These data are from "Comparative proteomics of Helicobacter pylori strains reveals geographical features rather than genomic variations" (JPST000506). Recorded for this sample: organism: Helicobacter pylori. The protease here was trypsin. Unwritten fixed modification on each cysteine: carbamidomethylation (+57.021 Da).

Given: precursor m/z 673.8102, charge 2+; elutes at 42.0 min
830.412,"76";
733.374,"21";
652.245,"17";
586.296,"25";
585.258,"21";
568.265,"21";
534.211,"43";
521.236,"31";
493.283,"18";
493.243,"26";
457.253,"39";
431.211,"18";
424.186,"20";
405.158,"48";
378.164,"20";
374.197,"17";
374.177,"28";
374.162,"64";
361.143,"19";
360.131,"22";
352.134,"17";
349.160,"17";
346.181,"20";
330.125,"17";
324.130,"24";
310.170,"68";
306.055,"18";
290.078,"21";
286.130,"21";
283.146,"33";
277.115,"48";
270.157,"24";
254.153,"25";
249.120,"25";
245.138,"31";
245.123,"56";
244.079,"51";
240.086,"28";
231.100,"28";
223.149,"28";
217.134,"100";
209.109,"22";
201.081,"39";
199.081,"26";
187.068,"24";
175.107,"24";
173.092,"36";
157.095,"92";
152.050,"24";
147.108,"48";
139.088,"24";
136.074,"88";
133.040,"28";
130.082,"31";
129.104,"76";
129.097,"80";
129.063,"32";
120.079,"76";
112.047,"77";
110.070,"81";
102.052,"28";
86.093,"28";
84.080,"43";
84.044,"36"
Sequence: GVAECPFEFYK
Estimated probability: 99%
Close rivals: n/a
Monoisotopic mass: 1345.6013 Da; Explained intensity: 41%; Bond coverage: 7 of 10; Protein: Aliphatic amidase (amiE, O25067); Position in protein: 295-305
Identified fragments: 147.11 is y1 | 310.17 is y2 | 457.25 is y3 | 586.30 is y4 | 733.37 is y5 | 830.41 is y6 | 157.10 is b2 | 130.08 is y1-NH3 | 568.27 is y4-H2O | 139.09 is b2-H2O | 129.10 is a2 | 374.18 is int(PFE) | 405.16 is int(CPF) | 424.19 is int(FEF) | 521.24 is int(PFEF) | 534.21 is int(ECPF) | 84.04 is immonium E-H2O | 84.08 is immonium K-NH3 | 120.08 is immonium F | 133.04 is immonium C(cam) | 136.07 is immonium Y